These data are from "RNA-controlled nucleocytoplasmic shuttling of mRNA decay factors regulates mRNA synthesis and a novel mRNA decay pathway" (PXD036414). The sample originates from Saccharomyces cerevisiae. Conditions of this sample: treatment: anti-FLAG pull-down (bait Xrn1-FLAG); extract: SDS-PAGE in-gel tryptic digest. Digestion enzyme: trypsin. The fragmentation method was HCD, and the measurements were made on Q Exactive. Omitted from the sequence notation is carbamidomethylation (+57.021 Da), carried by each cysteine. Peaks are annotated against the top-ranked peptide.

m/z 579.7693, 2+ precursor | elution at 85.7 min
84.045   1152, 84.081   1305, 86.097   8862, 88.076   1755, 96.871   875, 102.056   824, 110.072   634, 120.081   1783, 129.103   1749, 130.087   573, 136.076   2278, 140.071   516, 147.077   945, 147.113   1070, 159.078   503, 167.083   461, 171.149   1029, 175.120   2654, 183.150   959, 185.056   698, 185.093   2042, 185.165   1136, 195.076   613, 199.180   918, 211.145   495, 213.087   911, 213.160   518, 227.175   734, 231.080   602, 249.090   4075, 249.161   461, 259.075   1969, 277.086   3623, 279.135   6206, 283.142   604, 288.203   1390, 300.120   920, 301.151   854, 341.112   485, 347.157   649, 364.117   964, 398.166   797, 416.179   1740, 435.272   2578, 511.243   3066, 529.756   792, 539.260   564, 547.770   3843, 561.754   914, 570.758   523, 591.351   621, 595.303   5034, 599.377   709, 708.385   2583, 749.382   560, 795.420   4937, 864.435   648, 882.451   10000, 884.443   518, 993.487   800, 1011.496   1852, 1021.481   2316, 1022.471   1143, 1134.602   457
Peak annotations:
* 175.120 = y1
* 288.203 = y2
* 435.272 = y3
* 595.303 = y4
* 708.385 = y5
* 795.420 = y6
* 882.451 = y7
* 1011.496 = y8
* 277.086 = b2
* 364.117 = b3
* 864.435 = y7-H2O
* 993.487 = y8-H2O
* 213.087 = b2-CH4SO
* 259.075 = b2-H2O
* 300.120 = b3-CH4SO
* 249.090 = a2
* 547.770 = prec-CH4SO(2+)
* 570.758 = prec-H2O(2+)
* 84.045 = imm(E-H2O)
* 86.097 = imm(L/I)
* 102.056 = imm(E)
* 120.081 = imm(F)
Putative peptide: M(+15.99)ESSLCFLR (99%)
Modified residues: oxidation on M1
Monoisotopic mass: 1157.5209 Da
Error: +2.7 ppm
Share of listed intensity explained: 57%
Bond coverage: 8 of 8
Protein match: Anaphase-promoting complex subunit CDC16 (CDC16, P09798)
Location: 357-365
Precursor neutral mass: 1157.524 Da
Residues whose order the peaks leave open: none